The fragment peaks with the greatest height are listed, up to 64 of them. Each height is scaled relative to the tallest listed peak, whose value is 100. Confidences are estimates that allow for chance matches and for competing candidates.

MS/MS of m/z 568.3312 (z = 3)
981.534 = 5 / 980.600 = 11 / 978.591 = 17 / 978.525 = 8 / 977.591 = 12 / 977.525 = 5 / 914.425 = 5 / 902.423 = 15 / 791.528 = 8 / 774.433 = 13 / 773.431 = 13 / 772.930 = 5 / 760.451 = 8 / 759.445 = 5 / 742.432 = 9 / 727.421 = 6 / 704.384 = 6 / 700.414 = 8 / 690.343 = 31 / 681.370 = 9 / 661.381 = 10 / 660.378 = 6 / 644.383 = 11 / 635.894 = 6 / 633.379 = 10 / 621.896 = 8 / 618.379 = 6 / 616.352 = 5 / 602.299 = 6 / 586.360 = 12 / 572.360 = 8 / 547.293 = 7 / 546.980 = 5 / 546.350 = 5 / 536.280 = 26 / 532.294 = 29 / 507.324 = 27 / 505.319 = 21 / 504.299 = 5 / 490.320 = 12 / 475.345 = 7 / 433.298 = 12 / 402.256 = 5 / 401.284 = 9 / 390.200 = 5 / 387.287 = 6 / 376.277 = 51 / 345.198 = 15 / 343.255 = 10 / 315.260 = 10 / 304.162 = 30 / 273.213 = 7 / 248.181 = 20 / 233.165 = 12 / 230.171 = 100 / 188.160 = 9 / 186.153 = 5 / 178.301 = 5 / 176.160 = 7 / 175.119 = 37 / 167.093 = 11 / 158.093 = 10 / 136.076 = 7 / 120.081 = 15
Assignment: (tmt)-ITK(tmt)PDGTVEER
Posterior probability: 99%
Modified residues: a TMT 6/10/11-plex tag on the N-terminus and a TMT 6/10/11-plex tag on K3; Formula: C68[13C]8H129N17[15N]2O24; Calculated mass: 1701.9667 Da; Mass error: +3.0 ppm; Matched intensity: 37%; Bonds covered: 7 of 10; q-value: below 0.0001; Species: Mus musculus; Precursor neutral mass: 1701.972 Da; Residues whose order the peaks leave open: T2-K3, P4-D5, G6-T7
Explained peaks:
y1+ +R: 175.119
y2+ +E: 304.162
y6+: 690.343
y8+ +PD: 902.423
b1+ +(tmt)-I: 343.255
b3++ +TK(tmt): 401.284
b5++ +PD: 507.324
b7++ +GT: 586.360
b8++ +V: 635.894
b9++ +E: 700.414
y1-NH3+: 158.093
a1+: 315.260
whole tag: 230.171

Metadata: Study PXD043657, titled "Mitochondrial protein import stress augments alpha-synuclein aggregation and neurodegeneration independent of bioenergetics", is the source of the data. The sample was obtained from Mus musculus. Experimental condition: material: spinal cord, Triton X-100 insoluble fraction; extract: 0.5% Triton X-100 insoluble fraction. Digestion: trypsin. For these measurements the instrument was Orbitrap Fusion Lumos.